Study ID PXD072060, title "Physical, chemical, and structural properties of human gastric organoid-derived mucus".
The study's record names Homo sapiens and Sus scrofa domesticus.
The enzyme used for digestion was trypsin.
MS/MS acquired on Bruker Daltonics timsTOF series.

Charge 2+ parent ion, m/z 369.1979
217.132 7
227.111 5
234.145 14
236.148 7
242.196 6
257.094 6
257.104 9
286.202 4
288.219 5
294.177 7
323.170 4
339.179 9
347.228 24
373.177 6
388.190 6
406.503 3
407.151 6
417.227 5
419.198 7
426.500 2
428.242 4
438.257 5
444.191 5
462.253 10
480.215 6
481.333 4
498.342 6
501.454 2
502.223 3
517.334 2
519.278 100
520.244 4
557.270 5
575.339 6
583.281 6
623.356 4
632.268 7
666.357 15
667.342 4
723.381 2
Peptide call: AFGDLSK
Match probability: 99%
Not ruled out: n/a
Mods: none | Molecular formula: C33H52N8O11 | Calculated monoisotopic mass: 736.3756 Da | Mass error: +7.7 ppm | Backbone bonds with an ion: 5 of 6 | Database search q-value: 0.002 | Protein match: Polypeptide N-acetylgalactosaminyltransferase 3 (GALNT3, Q14435) | Residues: 466-472 | Taxon: Homo sapiens | Stretches of unproven order: S6-K7
Fragment matches: y2+ (234.145); y3+ (347.228); y4+ (462.253); y5+ (519.278); y6+ (666.357)